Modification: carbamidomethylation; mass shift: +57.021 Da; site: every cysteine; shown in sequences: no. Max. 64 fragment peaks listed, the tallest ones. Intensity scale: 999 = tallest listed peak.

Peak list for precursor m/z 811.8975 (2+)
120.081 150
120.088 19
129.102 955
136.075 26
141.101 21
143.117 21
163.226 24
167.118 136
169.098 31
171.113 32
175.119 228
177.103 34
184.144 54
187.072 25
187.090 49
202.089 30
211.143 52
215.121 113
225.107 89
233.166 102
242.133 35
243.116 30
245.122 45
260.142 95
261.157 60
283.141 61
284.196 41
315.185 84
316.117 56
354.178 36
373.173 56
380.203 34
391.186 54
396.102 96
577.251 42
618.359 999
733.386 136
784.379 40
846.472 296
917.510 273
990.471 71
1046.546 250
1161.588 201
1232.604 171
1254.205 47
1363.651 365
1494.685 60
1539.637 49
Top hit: KMMADEALDSGLVSR - confident, 99%
Mods: none
Elemental formula: C66H115N19O24S2
Calculated mass: 1621.7804 Da
Precursor mass error: +0.0 ppm
Share of listed intensity explained: 58%
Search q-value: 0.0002
Source protein: Delta(3,5)-Delta(2,4)-dienoyl-CoA isomerase, mitochondrial (Ech1, O35459)
Location: 230-244
Species: Mus musculus
Residues the ladder does not order: S10-S14
Peak labels: 175.119 (y1), 618.359 (y6), 733.386 (y7), 846.472 (y8), 917.510 (y9), 1046.546 (y10), 1161.588 (y11), 1232.604 (y12), 1363.651 (y13), 1494.685 (y14), 260.142 (b2), 391.186 (b3), 577.251 (b5), 245.122 (y2-NH3), 242.133 (b2-H2O), 243.116 (b2-NH3), 373.173 (b3-H2O), 143.117 (int. GL-CO), 171.113 (int. GL), 187.072 (int. AD), 316.117 (int. ADE)

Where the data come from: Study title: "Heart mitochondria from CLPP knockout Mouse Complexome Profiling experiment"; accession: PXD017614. organism=Mus musculus. Conditions of this sample: material: heart mitochondria; extract: digitonin, BN-PAGE gel slices. Digestion of the proteins employed trypsin. Source instrument: Q Exactive. Multiply charged fragments may be listed at their singly charged m/z, since the data were charge-deconvoluted.